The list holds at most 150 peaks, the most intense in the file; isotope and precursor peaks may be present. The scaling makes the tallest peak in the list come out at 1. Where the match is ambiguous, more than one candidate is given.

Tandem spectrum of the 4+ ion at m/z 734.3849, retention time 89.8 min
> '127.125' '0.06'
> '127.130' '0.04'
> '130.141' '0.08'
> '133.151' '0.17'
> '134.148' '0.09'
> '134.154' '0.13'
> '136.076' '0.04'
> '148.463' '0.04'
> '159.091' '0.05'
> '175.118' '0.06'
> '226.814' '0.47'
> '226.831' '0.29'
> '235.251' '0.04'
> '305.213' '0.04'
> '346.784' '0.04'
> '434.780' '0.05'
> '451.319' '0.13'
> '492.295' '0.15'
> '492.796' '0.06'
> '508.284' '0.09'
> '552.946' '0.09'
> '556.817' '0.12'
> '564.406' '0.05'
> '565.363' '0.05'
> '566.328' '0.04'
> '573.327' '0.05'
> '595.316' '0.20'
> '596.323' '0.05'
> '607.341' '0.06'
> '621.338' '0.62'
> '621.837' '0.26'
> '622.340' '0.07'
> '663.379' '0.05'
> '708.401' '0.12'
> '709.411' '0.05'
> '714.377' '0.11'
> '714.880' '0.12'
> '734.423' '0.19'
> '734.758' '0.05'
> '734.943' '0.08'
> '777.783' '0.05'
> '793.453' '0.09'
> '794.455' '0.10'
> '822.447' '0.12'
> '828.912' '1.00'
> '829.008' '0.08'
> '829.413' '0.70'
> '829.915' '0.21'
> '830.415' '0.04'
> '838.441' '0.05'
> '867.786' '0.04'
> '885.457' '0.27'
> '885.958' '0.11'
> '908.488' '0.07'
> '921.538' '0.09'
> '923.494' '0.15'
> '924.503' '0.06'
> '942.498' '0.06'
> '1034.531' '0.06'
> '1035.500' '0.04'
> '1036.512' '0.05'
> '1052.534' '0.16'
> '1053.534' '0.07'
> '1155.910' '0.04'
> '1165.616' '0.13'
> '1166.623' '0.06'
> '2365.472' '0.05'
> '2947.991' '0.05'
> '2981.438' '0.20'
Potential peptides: {"[+304.2071]-MK[+304.2071]DEEWNDIIETNLSSVFR": "very high, 99%"}
Mods: a TMTpro tag on the N-terminus and a TMTpro tag on K2
Molecular formula: C117[13C]14H206N28[15N]4O41S
Calculated mass: 2933.5090 Da
Share of listed intensity explained: 68%
Bonds covered: 14 of 18
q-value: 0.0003
Precursor neutral mass: 2933.510 Da
Order not fixed by the main ion series: M1-K2, N7-D8, S16-F18
Labelled peaks:
* 127.125 = reporter
* 127.130 = reporter
* 130.141 = reporter
* 133.151 = reporter
* 134.148 = reporter
* 134.154 = reporter
* 159.091 = imm. W
* 175.118 = y(1)
* 305.213 = tag ion
* 434.780 = b(2)++
* 492.295 = b(3)++
* 492.796 = b(3)++ isotope
* 508.284 = y(4)
* 556.817 = b(4)++
* 595.316 = y(5)
* 596.323 = y(5) isotope
* 621.338 = b(5)++
* 621.837 = b(5)++ isotope
* 622.340 = b(5)++ 2nd isotope
* 708.401 = y(6)
* 714.377 = b(6)++
* 714.880 = b(6)++ isotope
* 822.447 = y(7)
* 828.912 = b(8)++
* 829.413 = b(8)++ isotope
* 829.915 = b(8)++ 2nd isotope
* 830.415 = b(8)++ 3rd isotope
* 885.457 = b(9)++
* 885.958 = b(9)++ isotope
* 923.494 = y(8)
* 924.503 = y(8) isotope
* 1034.531 = y(9)-H2O
* 1035.500 = y(9)-NH3
* 1036.512 = y(9)-NH3 isotope
* 1052.534 = y(9)
* 1053.534 = y(9) isotope
* 1165.616 = y(10)
* 1166.623 = y(10) isotope

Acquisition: Protein digestion was performed with trypsin. Spectra from Orbitrap Fusion Lumos.